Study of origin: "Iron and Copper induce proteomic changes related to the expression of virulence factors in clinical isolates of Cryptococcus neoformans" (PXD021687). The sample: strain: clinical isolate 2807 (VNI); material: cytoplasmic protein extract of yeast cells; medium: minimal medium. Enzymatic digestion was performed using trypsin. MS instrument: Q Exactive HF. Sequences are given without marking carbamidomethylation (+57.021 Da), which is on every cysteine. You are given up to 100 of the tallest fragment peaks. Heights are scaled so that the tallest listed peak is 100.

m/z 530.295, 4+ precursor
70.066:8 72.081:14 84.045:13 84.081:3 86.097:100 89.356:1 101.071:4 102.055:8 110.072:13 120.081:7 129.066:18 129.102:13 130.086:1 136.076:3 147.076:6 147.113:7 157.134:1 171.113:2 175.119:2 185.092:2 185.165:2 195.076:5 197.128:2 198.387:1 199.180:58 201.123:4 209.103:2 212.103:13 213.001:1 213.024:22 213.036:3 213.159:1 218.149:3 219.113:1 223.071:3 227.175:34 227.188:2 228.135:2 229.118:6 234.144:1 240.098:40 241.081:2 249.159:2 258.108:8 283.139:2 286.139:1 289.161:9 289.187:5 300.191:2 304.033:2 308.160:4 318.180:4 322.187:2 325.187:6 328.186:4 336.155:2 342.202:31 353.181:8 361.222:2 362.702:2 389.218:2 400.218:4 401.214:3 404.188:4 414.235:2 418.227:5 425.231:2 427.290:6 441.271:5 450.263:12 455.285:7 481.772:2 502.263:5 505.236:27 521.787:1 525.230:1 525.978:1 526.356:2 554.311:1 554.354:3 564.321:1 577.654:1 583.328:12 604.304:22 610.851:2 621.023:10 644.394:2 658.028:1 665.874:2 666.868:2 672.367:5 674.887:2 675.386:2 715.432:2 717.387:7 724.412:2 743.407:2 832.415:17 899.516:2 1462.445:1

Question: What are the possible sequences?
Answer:
#1 EQLGDKVQIAHPSALLEAAK [0.99]

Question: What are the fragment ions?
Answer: imm P = 70.066, imm V = 72.081, imm E-H2O = 84.045, imm K-NH3 = 84.081, imm L/I = 86.097, imm Q = 101.071, a1 = 102.055, imm H = 110.072, y1-H2O = 129.102, y1-NH3 = 130.086, y1 = 147.113, y2-NH3 = 201.123, y2 = 218.149, b2-H2O = 240.098, b2-NH3 = 241.081, b2 = 258.108, LGD internal = 286.139, y3 = 289.187, IAH internal = 322.187, b3-H2O = 353.181, y4-H2O = 400.218, LGDK internal = 414.235, y4 = 418.227, y9++ = 450.263, b5-H2O = 525.230, y15+++ = 525.978, y11++ = 554.311, y16+++ = 564.321, y17+++ = 583.328, y12++ = 610.851, y18+++ = 621.023, y6 = 644.394, b19+++ = 658.028, y13-H2O++ = 665.874, y13++ = 674.887, y13++ iso1 = 675.386, y7 = 715.432, y14++ = 724.412, y9 = 899.516
Probable second peptide in the scan: LLDLVTDNR, 2+, precursor 529.80. Ions: y1 = 175.119, b2 = 227.175, y2 = 289.161, b3 = 342.202, y3 = 404.188, b4 = 455.285, y4 = 505.236, b5 = 554.354, y5 = 604.304, y6 = 717.387, y7 = 832.415